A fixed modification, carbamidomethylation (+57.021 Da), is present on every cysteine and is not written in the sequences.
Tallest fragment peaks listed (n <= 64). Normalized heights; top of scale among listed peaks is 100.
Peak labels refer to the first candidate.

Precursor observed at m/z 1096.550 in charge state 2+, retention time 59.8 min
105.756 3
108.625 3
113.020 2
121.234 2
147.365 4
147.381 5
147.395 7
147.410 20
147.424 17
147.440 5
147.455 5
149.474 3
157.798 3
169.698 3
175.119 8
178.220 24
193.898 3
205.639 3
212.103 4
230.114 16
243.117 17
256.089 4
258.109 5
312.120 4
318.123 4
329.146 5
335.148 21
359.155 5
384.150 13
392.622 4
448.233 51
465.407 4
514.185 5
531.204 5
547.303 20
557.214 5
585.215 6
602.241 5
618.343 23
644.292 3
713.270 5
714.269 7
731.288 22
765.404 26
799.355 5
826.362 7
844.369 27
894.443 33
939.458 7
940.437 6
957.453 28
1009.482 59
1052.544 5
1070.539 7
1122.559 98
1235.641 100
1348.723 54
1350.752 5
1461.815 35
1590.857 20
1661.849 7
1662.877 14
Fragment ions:
  175.119 y1 +R
  335.148 y2 +C
  448.233 y3 +L
  547.303 y4 +V
  618.343 y5 +A
  765.404 y6 +F
  894.443 y7 +E
  1009.482 y8 +D
  1122.559 y9 +L
  1235.641 y10 +I
  1348.723 y11 +L
  1461.815 y12 +L
  1590.857 y13 +E
  531.204 b5
  602.241 b6 +A
  731.288 b7 +E
  844.369 b8 +L
  957.453 b9 +L
  1070.539 b10 +I
  318.123 y2-NH3
  256.089 b3-H2O
  384.150 b4-H2O
  514.185 b5-NH3
  585.215 b6-NH3
  713.270 b7-H2O
  826.362 b8-H2O
  940.437 b9-NH3
  212.103 internal TQ-H2O
  230.114 internal TQ
  258.109 internal QE
  329.146 internal QEA
  359.155 internal TQE
Proposed sequence: GDTQEAELLILDEFAVLCR
Estimated confidence: confident, 99%
Chemical formula: C95H154N24O33S
Theoretical neutral mass: 2191.0831 Da
Cleavages seen: 14 of 18
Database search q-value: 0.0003
Measured neutral mass: 2191.085 Da
Order not fixed by the main ion series: G1-E5

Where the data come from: Sample details: run type: standard; material: synthetic tryptic peptide pool. These are HCD spectra acquired on Orbitrap Fusion ETD. Material: synthetic peptides.